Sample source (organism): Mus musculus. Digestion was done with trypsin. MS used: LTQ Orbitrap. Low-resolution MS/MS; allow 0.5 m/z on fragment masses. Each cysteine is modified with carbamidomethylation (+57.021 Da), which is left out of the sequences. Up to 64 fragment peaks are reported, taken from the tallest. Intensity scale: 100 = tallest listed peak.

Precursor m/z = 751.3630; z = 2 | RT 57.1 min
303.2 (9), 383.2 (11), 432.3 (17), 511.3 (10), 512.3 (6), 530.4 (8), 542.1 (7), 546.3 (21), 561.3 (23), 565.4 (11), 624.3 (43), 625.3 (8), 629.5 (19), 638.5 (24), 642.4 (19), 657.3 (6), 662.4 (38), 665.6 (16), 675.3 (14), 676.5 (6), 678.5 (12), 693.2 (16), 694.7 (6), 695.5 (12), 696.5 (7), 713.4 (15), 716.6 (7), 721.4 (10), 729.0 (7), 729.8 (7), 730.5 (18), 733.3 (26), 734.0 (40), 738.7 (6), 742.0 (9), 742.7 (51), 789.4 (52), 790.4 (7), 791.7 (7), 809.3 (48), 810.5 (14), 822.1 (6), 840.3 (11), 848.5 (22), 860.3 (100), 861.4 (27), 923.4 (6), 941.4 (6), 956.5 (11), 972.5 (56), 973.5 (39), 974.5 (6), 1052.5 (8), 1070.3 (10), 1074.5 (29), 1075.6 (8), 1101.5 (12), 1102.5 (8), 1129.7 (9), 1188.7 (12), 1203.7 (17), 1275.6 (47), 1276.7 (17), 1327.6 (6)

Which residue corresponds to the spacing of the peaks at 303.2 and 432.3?
Delta = 129.1; match: glutamate (E) (residue mass 129.0).

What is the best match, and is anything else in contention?
1. LISSEYFTEEQR (0.99)

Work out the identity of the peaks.
972.5 y7+; 742.7 prec-H2O++; 809.3 y6+; 1275.6 y10+; 973.5 y7+ isotope; 662.4 y5+; 638.5 y10++; 561.3 y4+; 432.3 y3+; 1276.7 y10+ isotope; 810.5 y6+ isotope; 675.3 b6-H2O+; 1101.5 y8+; 840.3 b7+; 383.2 b4-H2O+; 303.2 y2+; 530.4 b5+; 1052.5 b9-H2O+; 1102.5 y8+ isotope; 1327.6 b11+; 676.5 b6-H2O+ isotope; 941.4 b8+; 923.4 b8-H2O+

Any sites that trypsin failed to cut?
There are none.

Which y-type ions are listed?
y2, y3, y4, y5, y6, y7, y8 and y10.

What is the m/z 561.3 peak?
m/z: 561.3 | Ion: y4+ | Description: the last 4 residues (EEQR), charge 1+

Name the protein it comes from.
Plectin (Plec, Q9QXS1), residues 3400 to 3411.